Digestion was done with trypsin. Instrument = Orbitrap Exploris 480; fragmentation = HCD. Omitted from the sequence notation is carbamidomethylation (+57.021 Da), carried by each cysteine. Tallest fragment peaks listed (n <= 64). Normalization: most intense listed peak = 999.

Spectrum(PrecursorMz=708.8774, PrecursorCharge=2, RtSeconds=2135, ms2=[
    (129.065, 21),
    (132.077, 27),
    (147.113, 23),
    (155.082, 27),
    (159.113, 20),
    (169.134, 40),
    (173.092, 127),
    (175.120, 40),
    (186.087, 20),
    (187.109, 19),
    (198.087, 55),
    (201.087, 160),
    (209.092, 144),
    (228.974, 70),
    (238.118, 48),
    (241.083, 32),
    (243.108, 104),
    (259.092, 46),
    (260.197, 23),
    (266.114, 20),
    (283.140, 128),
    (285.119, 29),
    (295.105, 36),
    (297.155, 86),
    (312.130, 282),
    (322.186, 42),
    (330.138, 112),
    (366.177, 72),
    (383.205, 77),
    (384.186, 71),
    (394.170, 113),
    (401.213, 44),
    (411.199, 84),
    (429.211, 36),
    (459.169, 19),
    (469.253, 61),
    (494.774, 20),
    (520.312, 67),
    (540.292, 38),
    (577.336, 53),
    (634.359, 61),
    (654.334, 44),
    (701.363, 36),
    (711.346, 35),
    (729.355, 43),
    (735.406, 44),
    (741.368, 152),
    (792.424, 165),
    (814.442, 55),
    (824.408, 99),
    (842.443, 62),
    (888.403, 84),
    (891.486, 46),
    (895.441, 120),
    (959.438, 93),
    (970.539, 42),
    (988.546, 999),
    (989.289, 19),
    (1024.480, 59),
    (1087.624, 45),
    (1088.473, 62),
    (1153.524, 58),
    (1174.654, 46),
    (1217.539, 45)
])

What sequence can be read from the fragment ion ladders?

The precursor sits at m/z 708.8774 with charge 2+, so the neutral mass is 1415.740 Da.

y series, read from the C-terminus, starting from water plus a proton (19.018):
y1 147.113: +128.095 = K
y2 260.197: +113.084 = L/I
y4 520.312: +260.115 = a gap (could be L/I + M(+15.99), or P + Y, in either order)
y5 577.336: +57.024 = G
y6 634.359: +57.023 = G
y7 735.406: +101.047 = T
y8 792.424: +57.018 = G
y9 891.486: +99.062 = V
y10 988.546: +97.060 = P
y11 1087.624: +99.078 = V
y12 1174.654: +87.030 = S
Between the last y ion and the whole peptide (MH+): 242.09 = a gap (could be N + Q, in either order)

Beginning at a proton (1.007), read the b ions from the N-terminus:
b? 243.108: +242.101 = a gap (could be N + Q, in either order)
b? 330.138: +87.030 = S
b? 429.211: +99.073 = V

Partial sequence: [gap 242.101]SVPVGTGG[gap 260.115]LK. Any L could be I.

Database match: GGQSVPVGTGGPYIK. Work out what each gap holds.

GGQ accounts for the 242.101 gap (calc. 242.102).
PY accounts for the 260.115 gap (calc. 260.116).
The whole peptide comes to 1415.741 Da, against 1415.740 measured.

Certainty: confident, 99%
Matched peaks: 147.113 is y1; 260.197 is y2; 520.312 is y4; 577.336 is y5; 634.359 is y6; 735.406 is y7; 792.424 is y8; 891.486 is y9; 988.546 is y10; 494.774 is y10^2; 1087.624 is y11; 1174.654 is y12; 243.108 is b3; 330.138 is b4; 429.211 is b5; 970.539 is y10-H2O; 312.130 is b4-H2O; 411.199 is b5-H2O; 401.213 is a5; 155.082 is int GP; 159.113 is int SV-CO; 186.087 is int GQ; 187.109 is int SV
Probable second peptide in the scan: AEEEAM[+15.9949]SNAFFR/2 at m/z 709.31, with 175.120 is y1; 201.087 is b2; 322.186 is y2; 469.253 is y3; 540.292 is y4; 654.334 is y5; 741.368 is y6; 888.403 is y7; 959.438 is y8